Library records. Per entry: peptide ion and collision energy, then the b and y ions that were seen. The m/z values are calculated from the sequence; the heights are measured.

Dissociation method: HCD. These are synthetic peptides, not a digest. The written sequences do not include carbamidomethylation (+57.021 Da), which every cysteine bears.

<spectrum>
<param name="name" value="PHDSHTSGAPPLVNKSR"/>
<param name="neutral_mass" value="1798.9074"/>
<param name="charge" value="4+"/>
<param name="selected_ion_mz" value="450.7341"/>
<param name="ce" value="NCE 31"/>
<mz_values>175.119 235.119 252.648 262.151 287.622 302.182 338.146 350.146 381.662 390.246 407.251 410.173 437.178 445.691 455.777 494.218 504.289 519.806 542.744 563.322 568.292 574.237 603.357 716.441 813.494 890.375 910.547</mz_values>
<intensity_values>117 109 36 77 43 36 27 18 13 99 120 91 118 999 436 287 519 15 46 29 23 32 345 104 186 90 62</intensity_values>
<ion>"y1" "b2" "y4++" "y2" "b5++" "y5++" "b6++" "b3" "b7++" "y3" "y7++" "b8++" "b4" "b9++" "y8++" "b10++" "y4" "y10++" "b11++" "y11++" "y16+++" "b5" "y5" "y6" "y7" "b9" "y8"</ion>
</spectrum>

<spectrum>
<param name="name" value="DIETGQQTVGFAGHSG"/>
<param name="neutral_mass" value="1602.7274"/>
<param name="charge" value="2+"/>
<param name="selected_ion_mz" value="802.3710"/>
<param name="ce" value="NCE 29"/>
<mz_values>229.118 300.130 357.152 358.161 428.189 459.209 575.257 623.794 632.279 731.347 832.395 960.453 1145.533 1246.581 1247.590</mz_values>
<intensity_values>806 107 158 429 266 198 156 120 999 327 570 184 398 337 186</intensity_values>
<ion>"b2" "y3" "y4" "b3" "y5" "b4" "y6" "y13++" "y7" "y8" "y9" "y10" "y12" "y13" "b12"</ion>
</spectrum>

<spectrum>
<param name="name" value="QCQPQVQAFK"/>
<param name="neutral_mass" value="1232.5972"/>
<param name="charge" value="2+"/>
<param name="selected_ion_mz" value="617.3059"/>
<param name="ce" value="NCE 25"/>
<mz_values>147.113 289.096 294.181 365.218 409.232 417.155 473.261 493.277 514.208 553.277 592.345 642.266 720.404 741.335 817.457 869.393 940.431 945.515 1087.499 1105.546</mz_values>
<intensity_values>81 251 103 122 217 112 25 195 22 33 103 7 48 16 999 8 17 150 13 21</intensity_values>
<ion>"y1" "b2" "y2" "y3" "y7++" "b3" "y8++" "y4" "b4" "y9++" "y5" "b5" "y6" "b6" "y7" "b7" "b8" "y8" "b9" "y9"</ion>
</spectrum>

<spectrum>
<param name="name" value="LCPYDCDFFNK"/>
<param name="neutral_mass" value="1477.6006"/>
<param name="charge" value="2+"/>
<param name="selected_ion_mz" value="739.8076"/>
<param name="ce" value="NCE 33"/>
<mz_values>147.113 261.156 274.122 408.224 555.293 603.250 670.320 830.350 945.377 1108.440 1205.493</mz_values>
<intensity_values>130 122 467 88 160 348 52 181 447 269 999</intensity_values>
<ion>"y1" "y2" "b2" "y3" "y4" "y9++" "y5" "y6" "y7" "y8" "y9"</ion>
</spectrum>

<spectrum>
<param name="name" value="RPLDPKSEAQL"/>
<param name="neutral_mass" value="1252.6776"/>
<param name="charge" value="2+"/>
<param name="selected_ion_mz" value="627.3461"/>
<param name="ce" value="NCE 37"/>
<mz_values>132.102 254.161 260.160 331.198 367.245 397.730 462.251 482.272 497.769 561.799 579.325 707.420 772.420 794.452 923.495 994.532 1122.590</mz_values>
<intensity_values>23 22 46 11 62 28 32 999 54 38 73 109 84 20 104 77 8</intensity_values>
<ion>"y1" "b2" "y2" "y3" "b3" "b7++" "b8++" "b4" "b9++" "b10++" "b5" "b6" "y7" "b7" "b8" "b9" "b10"</ion>
</spectrum>

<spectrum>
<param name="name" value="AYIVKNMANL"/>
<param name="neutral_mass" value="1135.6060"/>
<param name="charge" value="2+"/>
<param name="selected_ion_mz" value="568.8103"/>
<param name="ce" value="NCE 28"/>
<mz_values>132.102 235.108 246.145 348.192 446.241 447.260 689.398 690.360 789.429 820.439 891.476 902.513 1005.519</mz_values>
<intensity_values>179 999 280 472 54 111 75 402 571 91 264 477 97</intensity_values>
<ion>"y1" "b2" "y2" "b3" "b8++" "b4" "b6" "y6" "y7" "b7" "b8" "y8" "b9"</ion>
</spectrum>

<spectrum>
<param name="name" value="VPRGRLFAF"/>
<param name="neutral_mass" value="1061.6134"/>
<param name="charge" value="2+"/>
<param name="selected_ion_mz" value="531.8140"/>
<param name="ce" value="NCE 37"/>
<mz_values>166.086 197.128 237.123 283.680 340.222 353.230 355.703 413.756 433.753 449.275 482.280 653.377 710.398 866.500 963.552</mz_values>
<intensity_values>999 68 357 424 80 78 121 176 98 209 622 27 653 41 44</intensity_values>
<ion>"y1" "b2" "y2" "b5++" "b6++" "b3" "y6++" "b7++" "y7++" "b8++" "y8++" "y5" "y6" "y7" "y8"</ion>
</spectrum>

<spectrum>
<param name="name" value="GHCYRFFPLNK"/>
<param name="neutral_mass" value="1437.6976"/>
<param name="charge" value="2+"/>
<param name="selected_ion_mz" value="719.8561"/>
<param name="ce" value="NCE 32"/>
<mz_values>147.113 195.088 261.156 337.645 355.118 374.240 411.179 471.293 484.713 518.182 533.240 589.782 618.361 622.816 646.803 674.283 691.345 765.429 821.351 921.531 968.420 1065.472 1084.594 1178.556 1244.625 1292.599</mz_values>
<intensity_values>267 999 870 33 203 62 84 614 658 32 614 212 66 77 156 149 110 36 190 57 959 64 182 500 567 242</intensity_values>
<ion>"y1" "b2" "y2" "b5++" "b3" "y3" "b6++" "y4" "b7++" "b4" "b8++" "b9++" "y5" "y9++" "b10++" "b5" "y10++" "y6" "b6" "y7" "b7" "b8" "y8" "b9" "y9" "b10"</ion>
</spectrum>

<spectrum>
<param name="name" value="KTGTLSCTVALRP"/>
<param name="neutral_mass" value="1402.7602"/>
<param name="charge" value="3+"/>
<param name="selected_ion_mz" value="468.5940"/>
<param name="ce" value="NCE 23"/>
<mz_values>116.071 228.650 272.172 278.184 294.671 385.256 388.219 408.723 425.210 456.293 474.745 501.303 555.361 588.335 656.409 748.366 849.413</mz_values>
<intensity_values>562 49 65 66 51 184 85 61 62 999 43 108 310 114 185 66 204</intensity_values>
<ion>"y1" "y4++" "y2" "y5++" "b6++" "y3" "b4" "y7++" "b8++" "y4" "b9++" "b5" "y5" "b6" "y6" "b7" "b8"</ion>
</spectrum>